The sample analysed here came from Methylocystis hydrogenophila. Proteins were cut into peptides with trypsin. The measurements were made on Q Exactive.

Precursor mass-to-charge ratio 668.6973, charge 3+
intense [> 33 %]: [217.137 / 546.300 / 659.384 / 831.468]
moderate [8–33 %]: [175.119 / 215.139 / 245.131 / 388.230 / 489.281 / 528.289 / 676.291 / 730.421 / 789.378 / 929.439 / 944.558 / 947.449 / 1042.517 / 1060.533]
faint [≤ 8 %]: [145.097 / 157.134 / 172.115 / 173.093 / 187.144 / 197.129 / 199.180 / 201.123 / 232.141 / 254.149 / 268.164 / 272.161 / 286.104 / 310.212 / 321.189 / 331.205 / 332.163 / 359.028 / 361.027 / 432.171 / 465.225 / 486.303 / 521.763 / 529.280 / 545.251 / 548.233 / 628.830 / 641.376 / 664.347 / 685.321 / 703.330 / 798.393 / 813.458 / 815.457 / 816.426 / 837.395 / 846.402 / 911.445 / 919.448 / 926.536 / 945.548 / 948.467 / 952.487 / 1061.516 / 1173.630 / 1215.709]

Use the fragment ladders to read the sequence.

The 3+ precursor ion, m/z 668.6973, has neutral mass 2003.070 Da.

Start at 19.018 (water plus a proton) and follow the y series from the C-terminus:
y1 175.119: +156.101 = R
y2 232.141: +57.022 = G
y3 331.205: +99.064 = V
y4 388.230: +57.025 = G
y5 489.281: +101.051 = T
y6 546.300: +57.019 = G
y7 659.384: +113.084 = L/I
y8 730.421: +71.037 = A
y9 831.468: +101.047 = T
y10 944.558: +113.090 = L/I
y ion 1215.709: +271.151 = a gap, left open
The whole peptide (MH+) lies 788.37 above the last y ion, matching a gap, left open

b ladder, starting at 1.007 for a proton, read from the N-terminus:
b2 245.131: +244.124 = a gap consistent with F + P, or L/I + M
b3 332.163: +87.032 = S
b5 548.233: +216.070 = a gap consistent with D + T, or E + S
b6 676.291: +128.058 = Q
b7 789.378: +113.087 = L/I
b8 846.402: +57.024 = G
b9 947.449: +101.047 = T
b10 1060.533: +113.084 = L/I
b11 1173.630: +113.097 = L/I

So far the sequence reads [244.124 Da]S[216.070 Da]QLGTLLTALGTGVGR, with masses in place of the unread parts. L stands for leucine or isoleucine, which have the same mass.

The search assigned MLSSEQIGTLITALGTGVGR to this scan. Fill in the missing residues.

Gap 244.124 -> ML (244.125)
Gap 216.070 -> SE (216.075)
Peptide mass: 2003.072 Da (calculated).

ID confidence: 0.99
Fragment ions: 145.10 [TA-CO internal], 173.09 [TA internal], 175.12 [y1], 187.14 [TL-CO internal], 197.13 [TL-H2O internal], 201.12 [LS internal], 215.14 [TL internal], 217.14 [a2], 232.14 [y2], 245.13 [b2], 254.15 [IGT-H2O internal], 272.16 [IGT internal], 321.19 [y7-H2O++], 331.21 [y3], 332.16 [b3], 388.23 [y4], 432.17 [SSEQ internal], 489.28 [y5], 528.29 [y6-H2O], 546.30 [y6], 548.23 [b5], 641.38 [y7-H2O], 659.38 [y7], 676.29 [b6], 730.42 [y8], 789.38 [b7], 813.46 [y9-H2O], 831.47 [y9], 846.40 [b8], 926.54 [y10-H2O], 929.44 [b9-H2O], 944.56 [y10], 947.45 [b9], 1042.52 [b10-H2O], 1060.53 [b10], 1173.63 [b11], 1215.71 [y13]